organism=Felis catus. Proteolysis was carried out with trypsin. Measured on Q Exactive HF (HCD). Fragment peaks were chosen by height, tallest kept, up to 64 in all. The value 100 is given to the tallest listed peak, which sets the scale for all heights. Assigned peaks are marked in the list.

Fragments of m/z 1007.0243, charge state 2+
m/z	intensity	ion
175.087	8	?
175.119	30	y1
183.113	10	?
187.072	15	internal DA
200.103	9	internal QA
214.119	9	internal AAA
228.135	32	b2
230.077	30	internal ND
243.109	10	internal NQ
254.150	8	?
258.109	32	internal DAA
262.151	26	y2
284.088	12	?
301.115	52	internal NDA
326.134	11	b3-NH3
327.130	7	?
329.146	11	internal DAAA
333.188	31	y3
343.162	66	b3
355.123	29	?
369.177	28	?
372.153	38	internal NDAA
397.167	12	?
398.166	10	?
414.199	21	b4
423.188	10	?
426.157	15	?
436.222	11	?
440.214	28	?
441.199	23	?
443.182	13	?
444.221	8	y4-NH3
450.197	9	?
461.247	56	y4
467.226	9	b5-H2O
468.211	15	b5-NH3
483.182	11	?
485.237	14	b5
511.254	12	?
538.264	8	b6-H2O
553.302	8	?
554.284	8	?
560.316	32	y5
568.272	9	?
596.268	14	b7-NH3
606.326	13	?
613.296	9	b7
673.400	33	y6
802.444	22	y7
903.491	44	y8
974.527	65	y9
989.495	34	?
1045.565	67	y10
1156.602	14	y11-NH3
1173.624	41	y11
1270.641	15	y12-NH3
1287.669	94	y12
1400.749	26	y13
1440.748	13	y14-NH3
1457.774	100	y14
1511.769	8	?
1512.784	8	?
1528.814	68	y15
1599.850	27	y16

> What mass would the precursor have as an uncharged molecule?
Applying (m/z − 1.00728) × 2 yields 2012.034 Da.

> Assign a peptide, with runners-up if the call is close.
LNDAAAGLNQAATELVQASR, 99%

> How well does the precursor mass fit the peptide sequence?
Using the theoretical m/z of 1007.0216, one obtains an error of +2.7 ppm.